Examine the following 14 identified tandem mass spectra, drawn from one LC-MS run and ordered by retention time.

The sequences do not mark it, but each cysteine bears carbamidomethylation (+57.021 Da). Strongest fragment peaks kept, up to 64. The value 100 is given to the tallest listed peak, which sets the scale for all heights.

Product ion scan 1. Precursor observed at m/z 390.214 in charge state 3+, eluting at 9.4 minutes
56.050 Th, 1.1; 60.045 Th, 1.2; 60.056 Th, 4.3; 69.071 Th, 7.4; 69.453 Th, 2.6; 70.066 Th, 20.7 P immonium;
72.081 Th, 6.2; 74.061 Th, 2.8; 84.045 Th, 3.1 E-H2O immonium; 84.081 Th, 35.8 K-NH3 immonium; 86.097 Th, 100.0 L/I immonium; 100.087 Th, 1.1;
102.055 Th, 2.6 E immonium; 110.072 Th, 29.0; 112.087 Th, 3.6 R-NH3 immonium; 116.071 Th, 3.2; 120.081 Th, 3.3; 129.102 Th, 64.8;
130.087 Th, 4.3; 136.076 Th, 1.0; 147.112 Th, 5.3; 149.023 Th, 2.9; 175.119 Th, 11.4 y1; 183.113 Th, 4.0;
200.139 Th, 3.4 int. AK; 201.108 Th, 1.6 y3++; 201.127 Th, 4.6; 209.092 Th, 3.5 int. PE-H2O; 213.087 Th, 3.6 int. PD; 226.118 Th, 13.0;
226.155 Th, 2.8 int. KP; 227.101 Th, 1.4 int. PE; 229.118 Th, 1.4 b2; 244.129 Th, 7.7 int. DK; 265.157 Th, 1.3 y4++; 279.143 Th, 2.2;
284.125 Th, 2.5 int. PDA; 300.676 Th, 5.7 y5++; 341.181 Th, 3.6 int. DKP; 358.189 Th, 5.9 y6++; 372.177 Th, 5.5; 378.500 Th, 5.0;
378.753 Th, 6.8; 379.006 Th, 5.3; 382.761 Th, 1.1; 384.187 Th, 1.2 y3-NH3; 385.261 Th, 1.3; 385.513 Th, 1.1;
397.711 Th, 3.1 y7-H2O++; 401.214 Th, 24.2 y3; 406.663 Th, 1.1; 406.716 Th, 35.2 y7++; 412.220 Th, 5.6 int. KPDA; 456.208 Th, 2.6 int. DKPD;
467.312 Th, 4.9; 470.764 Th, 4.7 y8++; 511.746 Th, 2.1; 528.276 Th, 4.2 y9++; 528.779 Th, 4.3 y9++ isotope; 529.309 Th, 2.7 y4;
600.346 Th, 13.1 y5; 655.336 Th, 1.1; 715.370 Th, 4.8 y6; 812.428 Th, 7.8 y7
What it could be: {"IDKPDAKPER": "near certain, 99%"}
PTMs: none | Protein: Translation initiation factor IF-2 (infB, A0ABX6EI45) | Position in protein: 481-490 | Neutral mass: 1167.620 Da

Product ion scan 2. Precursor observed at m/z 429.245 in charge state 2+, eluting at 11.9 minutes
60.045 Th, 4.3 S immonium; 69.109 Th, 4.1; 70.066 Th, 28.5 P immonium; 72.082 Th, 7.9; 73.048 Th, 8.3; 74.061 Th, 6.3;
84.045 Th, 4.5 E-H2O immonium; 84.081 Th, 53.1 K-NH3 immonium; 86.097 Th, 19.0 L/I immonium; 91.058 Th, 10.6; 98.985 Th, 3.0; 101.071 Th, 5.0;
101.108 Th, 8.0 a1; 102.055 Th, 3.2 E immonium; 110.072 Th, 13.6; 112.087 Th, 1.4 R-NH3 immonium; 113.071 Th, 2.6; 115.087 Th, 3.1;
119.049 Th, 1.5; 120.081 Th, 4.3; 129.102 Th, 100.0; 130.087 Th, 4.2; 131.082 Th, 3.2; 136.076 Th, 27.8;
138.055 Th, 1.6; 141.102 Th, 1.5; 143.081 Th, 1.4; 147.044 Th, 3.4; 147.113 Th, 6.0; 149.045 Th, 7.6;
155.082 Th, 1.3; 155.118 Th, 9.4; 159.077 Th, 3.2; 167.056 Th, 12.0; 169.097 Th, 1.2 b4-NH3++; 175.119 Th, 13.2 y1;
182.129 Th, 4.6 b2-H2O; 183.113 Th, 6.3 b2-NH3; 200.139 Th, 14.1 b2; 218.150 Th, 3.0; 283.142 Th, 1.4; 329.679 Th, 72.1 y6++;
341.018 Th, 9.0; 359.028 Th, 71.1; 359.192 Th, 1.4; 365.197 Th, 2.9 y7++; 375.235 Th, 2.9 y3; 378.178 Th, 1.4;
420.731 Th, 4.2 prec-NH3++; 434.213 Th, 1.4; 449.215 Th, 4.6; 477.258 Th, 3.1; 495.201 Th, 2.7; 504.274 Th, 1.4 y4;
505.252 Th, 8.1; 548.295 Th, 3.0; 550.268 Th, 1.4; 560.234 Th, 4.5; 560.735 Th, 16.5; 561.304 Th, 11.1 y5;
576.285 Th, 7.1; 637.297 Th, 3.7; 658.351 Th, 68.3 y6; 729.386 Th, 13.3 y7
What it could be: {"KAPGESLR": "near certain, 99%"}
PTMs: none | Neutral mass: 856.475 Da

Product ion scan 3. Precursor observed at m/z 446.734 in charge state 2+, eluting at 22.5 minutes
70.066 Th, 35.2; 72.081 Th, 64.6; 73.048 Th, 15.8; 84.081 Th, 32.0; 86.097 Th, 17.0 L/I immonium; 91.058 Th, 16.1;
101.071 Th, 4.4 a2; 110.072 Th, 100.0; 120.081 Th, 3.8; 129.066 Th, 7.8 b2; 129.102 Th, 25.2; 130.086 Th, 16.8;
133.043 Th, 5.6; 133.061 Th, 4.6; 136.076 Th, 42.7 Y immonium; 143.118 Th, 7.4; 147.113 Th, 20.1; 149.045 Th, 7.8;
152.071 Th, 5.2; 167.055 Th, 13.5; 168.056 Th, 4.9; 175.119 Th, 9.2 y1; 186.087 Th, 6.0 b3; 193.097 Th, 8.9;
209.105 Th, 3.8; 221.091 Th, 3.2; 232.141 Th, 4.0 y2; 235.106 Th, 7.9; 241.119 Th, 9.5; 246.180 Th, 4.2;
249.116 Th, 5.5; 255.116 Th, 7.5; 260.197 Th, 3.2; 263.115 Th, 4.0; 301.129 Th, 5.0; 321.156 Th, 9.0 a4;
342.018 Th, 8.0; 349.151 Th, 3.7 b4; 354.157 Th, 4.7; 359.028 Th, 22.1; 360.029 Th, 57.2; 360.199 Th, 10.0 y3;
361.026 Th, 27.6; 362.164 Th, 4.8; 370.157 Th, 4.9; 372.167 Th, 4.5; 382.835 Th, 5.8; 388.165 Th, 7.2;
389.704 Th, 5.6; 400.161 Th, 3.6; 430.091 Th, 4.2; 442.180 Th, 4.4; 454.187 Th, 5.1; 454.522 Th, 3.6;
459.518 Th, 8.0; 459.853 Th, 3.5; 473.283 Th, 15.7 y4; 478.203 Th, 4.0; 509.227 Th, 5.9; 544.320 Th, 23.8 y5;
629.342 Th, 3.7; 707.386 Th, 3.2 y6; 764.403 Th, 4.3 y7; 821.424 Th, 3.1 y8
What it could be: {"AGGYAIQGR": "near certain, 99%"}
PTMs: none | Protein: dTTP/UTP pyrophosphatase (maf, A0ABX6EGI0) | Position in protein: 162-170 | Neutral mass: 891.453 Da

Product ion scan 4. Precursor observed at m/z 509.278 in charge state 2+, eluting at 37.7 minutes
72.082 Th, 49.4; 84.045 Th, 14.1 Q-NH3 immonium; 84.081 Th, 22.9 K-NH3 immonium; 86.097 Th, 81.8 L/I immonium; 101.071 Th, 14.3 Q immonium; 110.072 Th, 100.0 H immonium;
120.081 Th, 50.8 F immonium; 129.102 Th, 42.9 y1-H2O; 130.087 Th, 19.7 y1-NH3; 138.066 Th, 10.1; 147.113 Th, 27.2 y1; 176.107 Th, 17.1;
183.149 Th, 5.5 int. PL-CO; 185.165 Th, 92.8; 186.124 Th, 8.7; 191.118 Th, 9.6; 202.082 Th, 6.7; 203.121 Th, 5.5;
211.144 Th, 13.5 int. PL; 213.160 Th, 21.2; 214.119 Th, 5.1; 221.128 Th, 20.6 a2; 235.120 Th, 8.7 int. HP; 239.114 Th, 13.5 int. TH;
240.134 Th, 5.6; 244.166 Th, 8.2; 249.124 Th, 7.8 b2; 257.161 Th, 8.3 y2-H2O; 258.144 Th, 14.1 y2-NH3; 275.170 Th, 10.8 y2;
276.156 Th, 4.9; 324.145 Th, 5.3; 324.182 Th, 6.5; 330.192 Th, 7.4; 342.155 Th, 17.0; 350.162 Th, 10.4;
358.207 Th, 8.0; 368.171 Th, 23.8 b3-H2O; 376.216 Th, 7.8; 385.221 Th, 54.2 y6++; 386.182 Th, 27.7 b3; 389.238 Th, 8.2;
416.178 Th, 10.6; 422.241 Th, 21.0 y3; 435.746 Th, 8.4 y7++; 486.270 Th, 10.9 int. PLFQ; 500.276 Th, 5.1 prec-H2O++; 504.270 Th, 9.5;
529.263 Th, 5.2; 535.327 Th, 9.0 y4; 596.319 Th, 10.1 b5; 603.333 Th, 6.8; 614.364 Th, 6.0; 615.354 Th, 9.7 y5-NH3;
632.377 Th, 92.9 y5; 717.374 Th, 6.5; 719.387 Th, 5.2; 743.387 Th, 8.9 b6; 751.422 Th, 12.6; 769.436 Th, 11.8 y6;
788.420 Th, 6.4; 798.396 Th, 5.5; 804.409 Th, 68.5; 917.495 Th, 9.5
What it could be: {"FTHPLFQK": "near certain, 99%"}
PTMs: none | Neutral mass: 1016.541 Da

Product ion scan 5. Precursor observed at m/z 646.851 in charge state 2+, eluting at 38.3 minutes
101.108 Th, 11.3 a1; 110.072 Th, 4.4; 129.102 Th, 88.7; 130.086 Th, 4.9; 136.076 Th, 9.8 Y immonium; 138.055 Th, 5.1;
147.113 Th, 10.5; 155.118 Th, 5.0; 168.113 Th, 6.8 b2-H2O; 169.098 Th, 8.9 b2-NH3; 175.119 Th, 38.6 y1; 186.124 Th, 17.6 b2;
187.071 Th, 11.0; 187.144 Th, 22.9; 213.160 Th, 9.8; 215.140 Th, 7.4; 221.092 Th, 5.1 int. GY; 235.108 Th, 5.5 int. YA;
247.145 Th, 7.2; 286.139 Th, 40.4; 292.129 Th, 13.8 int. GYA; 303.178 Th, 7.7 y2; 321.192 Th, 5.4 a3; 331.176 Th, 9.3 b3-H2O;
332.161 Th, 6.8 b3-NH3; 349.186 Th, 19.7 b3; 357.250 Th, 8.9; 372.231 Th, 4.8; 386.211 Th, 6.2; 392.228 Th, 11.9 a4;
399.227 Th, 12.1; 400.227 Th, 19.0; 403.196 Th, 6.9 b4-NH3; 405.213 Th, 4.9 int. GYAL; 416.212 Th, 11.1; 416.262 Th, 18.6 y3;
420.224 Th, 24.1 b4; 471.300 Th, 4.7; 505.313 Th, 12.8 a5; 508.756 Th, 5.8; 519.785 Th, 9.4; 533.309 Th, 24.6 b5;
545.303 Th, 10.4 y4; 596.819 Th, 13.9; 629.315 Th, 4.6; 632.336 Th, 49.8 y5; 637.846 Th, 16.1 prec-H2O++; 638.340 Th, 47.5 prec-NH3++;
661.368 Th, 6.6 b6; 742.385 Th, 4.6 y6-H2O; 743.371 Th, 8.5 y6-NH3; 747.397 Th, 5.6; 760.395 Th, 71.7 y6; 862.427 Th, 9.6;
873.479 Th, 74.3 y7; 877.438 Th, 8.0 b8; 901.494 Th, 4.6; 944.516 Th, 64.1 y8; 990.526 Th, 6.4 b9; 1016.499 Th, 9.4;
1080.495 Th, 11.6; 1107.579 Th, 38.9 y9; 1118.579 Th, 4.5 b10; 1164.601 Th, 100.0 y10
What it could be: {"KGYALQSELQR": "near certain, 99%"}
PTMs: none | Neutral mass: 1291.687 Da

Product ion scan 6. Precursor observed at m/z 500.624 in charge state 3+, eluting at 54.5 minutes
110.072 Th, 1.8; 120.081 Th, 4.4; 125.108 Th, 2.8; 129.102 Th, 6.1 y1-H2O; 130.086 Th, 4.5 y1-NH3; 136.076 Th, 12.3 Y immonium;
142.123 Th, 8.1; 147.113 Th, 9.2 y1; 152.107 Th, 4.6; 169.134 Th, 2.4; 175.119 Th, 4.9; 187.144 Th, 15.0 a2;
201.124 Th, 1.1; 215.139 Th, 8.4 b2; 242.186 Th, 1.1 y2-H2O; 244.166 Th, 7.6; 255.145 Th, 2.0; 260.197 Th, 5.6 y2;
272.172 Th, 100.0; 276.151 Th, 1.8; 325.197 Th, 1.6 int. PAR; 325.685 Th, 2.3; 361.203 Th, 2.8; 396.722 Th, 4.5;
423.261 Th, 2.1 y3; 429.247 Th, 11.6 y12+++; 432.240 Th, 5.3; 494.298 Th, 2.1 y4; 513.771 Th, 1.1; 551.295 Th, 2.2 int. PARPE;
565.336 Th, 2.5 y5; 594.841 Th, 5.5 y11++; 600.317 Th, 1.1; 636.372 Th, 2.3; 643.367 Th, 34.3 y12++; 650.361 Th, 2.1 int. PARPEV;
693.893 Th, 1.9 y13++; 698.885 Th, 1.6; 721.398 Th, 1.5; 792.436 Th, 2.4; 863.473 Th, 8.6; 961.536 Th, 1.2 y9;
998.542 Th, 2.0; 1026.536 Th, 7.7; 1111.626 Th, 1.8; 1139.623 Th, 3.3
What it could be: {"LTPARPEVAAAYLK": "near certain, 99%"}
PTMs: none | Neutral mass: 1498.850 Da

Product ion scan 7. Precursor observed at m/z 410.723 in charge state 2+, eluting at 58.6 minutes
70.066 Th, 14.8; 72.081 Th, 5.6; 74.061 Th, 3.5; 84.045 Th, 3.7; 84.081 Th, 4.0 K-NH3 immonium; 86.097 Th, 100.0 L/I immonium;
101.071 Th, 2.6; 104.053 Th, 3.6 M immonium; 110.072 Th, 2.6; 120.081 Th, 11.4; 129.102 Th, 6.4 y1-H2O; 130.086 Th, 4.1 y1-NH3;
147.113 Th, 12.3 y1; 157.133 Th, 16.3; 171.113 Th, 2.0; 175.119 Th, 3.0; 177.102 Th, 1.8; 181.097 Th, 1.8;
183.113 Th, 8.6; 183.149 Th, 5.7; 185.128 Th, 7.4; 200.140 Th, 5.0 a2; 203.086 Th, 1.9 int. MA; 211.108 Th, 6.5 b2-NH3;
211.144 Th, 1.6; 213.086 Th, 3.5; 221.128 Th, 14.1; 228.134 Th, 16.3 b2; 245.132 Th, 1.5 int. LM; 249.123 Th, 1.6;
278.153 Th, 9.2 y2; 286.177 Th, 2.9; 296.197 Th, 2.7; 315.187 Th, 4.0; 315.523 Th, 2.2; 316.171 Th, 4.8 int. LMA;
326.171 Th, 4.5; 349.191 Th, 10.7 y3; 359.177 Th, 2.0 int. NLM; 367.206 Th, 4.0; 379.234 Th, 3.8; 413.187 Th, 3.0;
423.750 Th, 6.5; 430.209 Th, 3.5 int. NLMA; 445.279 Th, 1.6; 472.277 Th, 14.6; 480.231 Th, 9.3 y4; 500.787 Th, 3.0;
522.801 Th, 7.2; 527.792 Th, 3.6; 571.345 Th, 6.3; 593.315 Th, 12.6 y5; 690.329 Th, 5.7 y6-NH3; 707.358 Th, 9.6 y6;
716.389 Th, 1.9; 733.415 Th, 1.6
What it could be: {"LNLMAMK": "near certain, 99%"}
PTMs: none | Neutral mass: 819.431 Da

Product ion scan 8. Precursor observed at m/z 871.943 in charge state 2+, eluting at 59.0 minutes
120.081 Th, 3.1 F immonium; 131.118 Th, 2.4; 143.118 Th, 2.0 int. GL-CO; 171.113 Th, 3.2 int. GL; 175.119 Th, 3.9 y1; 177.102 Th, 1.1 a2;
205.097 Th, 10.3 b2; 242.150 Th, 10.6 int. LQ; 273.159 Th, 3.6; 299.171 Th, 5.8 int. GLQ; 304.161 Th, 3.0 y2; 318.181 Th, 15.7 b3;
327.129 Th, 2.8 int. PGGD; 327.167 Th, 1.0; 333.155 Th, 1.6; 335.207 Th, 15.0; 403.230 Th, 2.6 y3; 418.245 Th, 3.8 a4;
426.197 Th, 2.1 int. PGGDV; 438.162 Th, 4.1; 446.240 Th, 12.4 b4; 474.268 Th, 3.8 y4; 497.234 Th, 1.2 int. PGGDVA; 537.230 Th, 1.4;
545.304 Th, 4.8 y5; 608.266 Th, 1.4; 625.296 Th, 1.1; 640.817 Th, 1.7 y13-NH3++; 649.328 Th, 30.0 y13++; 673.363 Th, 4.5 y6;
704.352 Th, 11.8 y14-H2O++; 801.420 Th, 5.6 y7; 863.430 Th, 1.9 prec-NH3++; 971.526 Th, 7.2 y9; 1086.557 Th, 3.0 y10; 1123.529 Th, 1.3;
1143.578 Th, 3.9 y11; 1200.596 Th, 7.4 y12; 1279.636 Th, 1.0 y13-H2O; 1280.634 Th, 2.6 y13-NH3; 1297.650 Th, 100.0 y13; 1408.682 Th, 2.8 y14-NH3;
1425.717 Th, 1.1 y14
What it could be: {"FGLQPGGDVAQQAAVER": "near certain, 99%"}
PTMs: none | Protein: Protein-export membrane protein SecF (secF, A0ABX6ED32) | Position in protein: 95-111 | Neutral mass: 1741.871 Da

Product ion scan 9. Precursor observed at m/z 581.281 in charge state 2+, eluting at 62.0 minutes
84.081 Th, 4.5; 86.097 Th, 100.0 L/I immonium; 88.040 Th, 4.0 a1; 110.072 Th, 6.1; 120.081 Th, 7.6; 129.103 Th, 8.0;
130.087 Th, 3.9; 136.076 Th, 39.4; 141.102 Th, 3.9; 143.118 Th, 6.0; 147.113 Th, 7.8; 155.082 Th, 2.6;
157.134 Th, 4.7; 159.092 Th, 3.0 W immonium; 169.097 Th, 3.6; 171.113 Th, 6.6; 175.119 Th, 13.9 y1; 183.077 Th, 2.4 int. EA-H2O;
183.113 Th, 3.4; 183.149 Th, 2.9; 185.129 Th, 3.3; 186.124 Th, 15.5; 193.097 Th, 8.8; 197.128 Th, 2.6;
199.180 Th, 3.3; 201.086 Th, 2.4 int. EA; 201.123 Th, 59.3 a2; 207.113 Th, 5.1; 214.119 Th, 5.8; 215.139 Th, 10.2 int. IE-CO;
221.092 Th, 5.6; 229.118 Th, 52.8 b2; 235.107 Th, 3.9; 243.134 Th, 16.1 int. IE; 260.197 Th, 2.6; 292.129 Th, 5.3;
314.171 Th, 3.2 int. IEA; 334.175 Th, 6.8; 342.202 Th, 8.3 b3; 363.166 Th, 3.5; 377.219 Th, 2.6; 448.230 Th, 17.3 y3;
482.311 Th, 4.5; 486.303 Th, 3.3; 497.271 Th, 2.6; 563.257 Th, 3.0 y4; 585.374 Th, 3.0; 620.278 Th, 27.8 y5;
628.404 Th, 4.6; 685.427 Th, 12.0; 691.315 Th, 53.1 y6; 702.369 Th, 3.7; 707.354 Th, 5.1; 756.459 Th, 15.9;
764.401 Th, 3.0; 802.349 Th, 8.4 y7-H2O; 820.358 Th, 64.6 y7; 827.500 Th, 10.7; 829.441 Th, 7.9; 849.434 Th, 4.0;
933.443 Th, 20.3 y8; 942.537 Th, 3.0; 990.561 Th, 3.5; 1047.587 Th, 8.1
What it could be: {"DLIEAGDSWR": "near certain, 99%"}
PTMs: none | Protein: FAD-binding protein (F7D13_13875, A0ABX6ENP6) | Position in protein: 268-277 | Neutral mass: 1160.547 Da
Apparently also in the isolation window: IGYAAGPSALIK [z=2] - y1 147.11, b2 171.11, y2 260.20, b3 334.18, y6 628.40, y7 685.43, y8 756.46, y9 827.50, y10 990.56, y11 1047.59

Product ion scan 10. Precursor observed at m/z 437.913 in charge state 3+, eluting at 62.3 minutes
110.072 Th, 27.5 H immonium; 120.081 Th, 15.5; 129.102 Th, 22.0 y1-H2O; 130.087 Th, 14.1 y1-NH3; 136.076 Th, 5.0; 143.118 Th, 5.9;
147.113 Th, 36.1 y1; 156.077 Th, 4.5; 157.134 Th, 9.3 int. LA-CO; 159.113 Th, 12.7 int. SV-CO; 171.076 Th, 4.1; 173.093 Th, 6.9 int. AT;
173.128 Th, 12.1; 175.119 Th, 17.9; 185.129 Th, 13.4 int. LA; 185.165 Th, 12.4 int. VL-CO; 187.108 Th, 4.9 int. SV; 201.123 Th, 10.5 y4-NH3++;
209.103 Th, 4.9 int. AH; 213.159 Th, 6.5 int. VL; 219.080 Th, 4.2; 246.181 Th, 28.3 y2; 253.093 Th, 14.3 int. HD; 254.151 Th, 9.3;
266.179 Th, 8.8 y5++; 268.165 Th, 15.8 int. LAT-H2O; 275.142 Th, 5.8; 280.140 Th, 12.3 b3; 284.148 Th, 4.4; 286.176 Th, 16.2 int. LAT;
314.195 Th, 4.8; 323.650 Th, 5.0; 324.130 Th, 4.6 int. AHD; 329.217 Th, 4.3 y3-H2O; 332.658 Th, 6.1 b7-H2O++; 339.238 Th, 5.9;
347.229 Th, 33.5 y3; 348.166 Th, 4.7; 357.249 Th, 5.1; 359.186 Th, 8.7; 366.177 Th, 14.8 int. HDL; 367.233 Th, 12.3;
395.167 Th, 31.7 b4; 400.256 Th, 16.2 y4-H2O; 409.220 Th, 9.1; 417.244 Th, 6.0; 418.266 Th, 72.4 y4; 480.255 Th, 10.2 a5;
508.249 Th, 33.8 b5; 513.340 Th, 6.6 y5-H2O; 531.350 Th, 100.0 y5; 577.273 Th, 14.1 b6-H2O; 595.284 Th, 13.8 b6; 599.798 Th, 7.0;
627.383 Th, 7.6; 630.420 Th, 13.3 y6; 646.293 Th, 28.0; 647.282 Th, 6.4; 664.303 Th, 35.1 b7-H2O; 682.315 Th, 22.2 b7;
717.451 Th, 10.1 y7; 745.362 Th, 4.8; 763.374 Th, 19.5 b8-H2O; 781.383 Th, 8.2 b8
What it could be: {"AAHDLSSVLATVK": "near certain, 99%"}
PTMs: none | Neutral mass: 1310.717 Da

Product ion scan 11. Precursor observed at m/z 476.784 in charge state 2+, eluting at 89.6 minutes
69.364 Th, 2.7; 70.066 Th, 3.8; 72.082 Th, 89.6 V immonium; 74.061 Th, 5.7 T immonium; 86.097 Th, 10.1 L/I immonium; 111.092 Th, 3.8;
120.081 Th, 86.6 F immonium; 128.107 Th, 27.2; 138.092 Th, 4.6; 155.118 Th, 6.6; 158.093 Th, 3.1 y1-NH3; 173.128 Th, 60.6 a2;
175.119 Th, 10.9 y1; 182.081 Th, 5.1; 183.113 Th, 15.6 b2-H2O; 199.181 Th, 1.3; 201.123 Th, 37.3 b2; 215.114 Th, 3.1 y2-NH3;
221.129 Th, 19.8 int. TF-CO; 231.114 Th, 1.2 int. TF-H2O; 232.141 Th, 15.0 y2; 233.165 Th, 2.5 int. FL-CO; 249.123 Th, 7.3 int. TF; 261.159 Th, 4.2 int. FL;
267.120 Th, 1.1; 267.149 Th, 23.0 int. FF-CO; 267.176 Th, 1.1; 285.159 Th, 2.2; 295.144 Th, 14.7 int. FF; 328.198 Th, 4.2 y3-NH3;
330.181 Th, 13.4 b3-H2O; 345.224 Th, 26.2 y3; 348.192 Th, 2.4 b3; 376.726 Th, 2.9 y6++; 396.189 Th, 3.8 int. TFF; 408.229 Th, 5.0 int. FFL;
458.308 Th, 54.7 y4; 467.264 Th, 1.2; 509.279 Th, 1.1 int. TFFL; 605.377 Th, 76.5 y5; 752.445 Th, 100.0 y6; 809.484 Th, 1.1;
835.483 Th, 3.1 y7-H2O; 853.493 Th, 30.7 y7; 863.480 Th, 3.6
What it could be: {"VTFFLIGR": "near certain, 99%"}
PTMs: none | Neutral mass: 951.553 Da

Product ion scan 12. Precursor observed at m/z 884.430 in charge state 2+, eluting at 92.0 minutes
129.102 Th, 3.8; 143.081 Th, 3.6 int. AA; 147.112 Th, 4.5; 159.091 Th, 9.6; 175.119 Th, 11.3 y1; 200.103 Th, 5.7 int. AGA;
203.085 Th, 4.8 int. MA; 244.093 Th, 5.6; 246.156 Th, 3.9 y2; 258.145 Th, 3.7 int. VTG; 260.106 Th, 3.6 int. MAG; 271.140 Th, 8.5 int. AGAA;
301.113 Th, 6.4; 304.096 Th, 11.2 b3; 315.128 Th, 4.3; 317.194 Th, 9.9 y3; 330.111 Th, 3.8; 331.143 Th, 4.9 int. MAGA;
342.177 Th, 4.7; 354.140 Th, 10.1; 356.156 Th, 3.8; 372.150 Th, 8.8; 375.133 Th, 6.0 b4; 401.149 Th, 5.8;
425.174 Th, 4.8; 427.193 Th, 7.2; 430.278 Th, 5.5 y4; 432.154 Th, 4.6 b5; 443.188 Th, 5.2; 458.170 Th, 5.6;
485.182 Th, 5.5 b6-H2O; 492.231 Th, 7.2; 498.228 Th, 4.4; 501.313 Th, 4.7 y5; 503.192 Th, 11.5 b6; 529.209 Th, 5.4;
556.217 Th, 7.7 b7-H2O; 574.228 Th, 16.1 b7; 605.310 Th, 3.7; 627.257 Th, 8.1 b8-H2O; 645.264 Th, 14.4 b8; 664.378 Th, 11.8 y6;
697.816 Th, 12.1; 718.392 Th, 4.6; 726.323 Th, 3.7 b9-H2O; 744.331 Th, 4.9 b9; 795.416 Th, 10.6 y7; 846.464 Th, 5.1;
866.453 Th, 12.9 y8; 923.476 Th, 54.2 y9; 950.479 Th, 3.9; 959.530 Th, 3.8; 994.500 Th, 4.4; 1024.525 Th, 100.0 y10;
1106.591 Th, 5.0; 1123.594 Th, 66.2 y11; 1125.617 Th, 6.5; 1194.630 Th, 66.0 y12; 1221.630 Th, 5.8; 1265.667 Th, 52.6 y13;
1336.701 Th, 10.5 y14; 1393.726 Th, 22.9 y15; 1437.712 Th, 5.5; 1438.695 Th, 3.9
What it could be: {"GDMAGAAAVTGAMYAIAAR": "near certain, 99%"}
PTMs: none | Protein: Probable cytosol aminopeptidase (pepA, A0ABX6EDY8) | Position in protein: 304-322 | Neutral mass: 1766.845 Da

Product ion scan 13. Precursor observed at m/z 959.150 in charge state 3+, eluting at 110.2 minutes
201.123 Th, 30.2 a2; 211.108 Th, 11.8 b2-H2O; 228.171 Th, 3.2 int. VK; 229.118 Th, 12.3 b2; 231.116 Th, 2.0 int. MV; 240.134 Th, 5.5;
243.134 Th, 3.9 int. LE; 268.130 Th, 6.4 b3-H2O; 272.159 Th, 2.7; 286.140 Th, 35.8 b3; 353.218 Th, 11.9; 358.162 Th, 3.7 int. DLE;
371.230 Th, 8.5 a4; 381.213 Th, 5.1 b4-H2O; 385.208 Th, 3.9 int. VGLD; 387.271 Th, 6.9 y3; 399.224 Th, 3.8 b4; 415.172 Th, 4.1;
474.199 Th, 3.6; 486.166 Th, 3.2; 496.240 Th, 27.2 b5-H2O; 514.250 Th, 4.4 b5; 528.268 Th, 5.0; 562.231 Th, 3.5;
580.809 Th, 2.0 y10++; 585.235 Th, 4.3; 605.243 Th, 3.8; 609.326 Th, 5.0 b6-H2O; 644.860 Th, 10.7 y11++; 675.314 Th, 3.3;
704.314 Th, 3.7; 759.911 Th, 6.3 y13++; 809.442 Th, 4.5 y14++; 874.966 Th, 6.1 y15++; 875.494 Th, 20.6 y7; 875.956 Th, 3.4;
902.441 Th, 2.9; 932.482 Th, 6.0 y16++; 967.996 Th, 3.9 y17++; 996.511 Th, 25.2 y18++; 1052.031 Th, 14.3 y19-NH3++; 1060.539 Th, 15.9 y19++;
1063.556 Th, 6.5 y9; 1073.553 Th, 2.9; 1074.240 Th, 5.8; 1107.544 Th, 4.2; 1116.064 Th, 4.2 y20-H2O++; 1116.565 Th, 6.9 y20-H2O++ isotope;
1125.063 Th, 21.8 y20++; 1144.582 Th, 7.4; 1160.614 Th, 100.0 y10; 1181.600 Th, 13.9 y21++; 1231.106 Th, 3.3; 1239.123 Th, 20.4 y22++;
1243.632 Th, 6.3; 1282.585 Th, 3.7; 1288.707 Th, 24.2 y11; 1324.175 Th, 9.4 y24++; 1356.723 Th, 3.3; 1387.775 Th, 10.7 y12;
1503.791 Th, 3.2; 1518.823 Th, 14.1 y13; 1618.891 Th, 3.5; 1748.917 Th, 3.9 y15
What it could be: {"EVGLDLEQGADMVMVKPGMPYLDIVR": "near certain, 99%"}
PTMs: none | Protein: Delta-aminolevulinic acid dehydratase (hemB, A0ABX6ELS1) | Position in protein: 248-273 | Neutral mass: 2874.428 Da

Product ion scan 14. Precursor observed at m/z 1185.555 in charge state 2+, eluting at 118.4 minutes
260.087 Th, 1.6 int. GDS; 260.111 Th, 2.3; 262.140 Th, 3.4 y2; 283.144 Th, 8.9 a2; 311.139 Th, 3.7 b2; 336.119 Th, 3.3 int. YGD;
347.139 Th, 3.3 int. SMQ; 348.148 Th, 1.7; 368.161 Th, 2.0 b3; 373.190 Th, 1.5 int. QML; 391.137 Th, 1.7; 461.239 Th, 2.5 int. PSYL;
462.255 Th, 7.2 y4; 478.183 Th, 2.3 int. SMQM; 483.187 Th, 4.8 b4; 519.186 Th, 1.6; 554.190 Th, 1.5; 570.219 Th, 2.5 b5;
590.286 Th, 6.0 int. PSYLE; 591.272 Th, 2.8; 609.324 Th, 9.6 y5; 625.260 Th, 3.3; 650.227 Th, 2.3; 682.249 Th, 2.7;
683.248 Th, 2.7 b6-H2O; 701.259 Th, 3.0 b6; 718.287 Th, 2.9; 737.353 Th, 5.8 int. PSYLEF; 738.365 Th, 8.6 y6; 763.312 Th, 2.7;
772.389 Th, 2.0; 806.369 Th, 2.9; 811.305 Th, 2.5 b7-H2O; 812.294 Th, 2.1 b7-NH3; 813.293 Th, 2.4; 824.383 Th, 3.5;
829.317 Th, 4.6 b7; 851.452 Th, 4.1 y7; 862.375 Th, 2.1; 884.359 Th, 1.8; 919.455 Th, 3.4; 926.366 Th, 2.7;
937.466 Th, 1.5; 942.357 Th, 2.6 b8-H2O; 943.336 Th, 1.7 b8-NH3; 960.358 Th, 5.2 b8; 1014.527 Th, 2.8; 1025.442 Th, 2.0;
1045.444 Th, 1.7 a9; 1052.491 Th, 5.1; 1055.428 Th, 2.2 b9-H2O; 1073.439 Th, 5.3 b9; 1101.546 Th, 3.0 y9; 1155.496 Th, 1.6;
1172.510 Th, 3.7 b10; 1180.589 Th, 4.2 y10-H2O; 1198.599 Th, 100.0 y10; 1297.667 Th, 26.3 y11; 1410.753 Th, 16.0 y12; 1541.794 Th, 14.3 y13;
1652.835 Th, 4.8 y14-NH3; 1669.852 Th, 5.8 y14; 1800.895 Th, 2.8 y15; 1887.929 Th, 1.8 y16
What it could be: {"FYGDSMQMLVPSYLEFSIDK": "near certain, 99%"}
PTMs: none | Neutral mass: 2369.095 Da

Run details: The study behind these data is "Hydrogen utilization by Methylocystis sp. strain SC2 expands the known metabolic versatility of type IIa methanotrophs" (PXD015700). Origin (species): Methylocystis hydrogenophila. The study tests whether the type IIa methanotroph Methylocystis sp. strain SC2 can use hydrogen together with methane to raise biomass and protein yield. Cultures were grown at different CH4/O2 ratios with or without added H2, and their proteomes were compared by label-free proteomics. The sample: strain: SC2; material: cells. The sample was digested using trypsin. Spectra from Q Exactive.